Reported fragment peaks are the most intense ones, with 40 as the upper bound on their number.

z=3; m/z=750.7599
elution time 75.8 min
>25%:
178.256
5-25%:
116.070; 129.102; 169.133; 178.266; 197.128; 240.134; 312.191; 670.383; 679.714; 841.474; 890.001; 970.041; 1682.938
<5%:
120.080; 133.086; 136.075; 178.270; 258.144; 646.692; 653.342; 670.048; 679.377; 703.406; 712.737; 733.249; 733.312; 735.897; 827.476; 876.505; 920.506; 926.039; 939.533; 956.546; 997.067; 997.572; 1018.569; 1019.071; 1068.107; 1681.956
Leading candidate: KEPGLQIWRVEKFDLVPVP [probable]
Calculated monoisotopic mass: 2249.2572 Da
Precursor mass error: +0.3 ppm
Measured neutral mass: 2249.258 Da
Annotated peaks:
116.070	y1
120.080	imm(F)
197.128	y2-H2O
240.134	b2-H2O
258.144	b2
312.191	y3
920.506	b15++
939.533	y16-H2O++
970.041	b16++
997.067	y17++
997.572	y17++ isotope
1018.569	b17++
1019.071	b17++ isotope
1068.107	b18++

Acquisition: Organism(s): Homo sapiens. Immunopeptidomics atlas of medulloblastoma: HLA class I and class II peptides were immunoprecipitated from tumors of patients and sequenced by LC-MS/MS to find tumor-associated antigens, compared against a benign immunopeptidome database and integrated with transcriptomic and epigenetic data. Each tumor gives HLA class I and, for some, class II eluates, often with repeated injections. Experimental condition: material: brain tumor tissue; clinical group: medulloblastoma; extract: HLA class II immunoprecipitation (Tü39 and L243). Take into account that no protease digestion was applied to these peptides. Note that the data were acquired on Orbitrap Fusion Lumos with HCD fragmentation.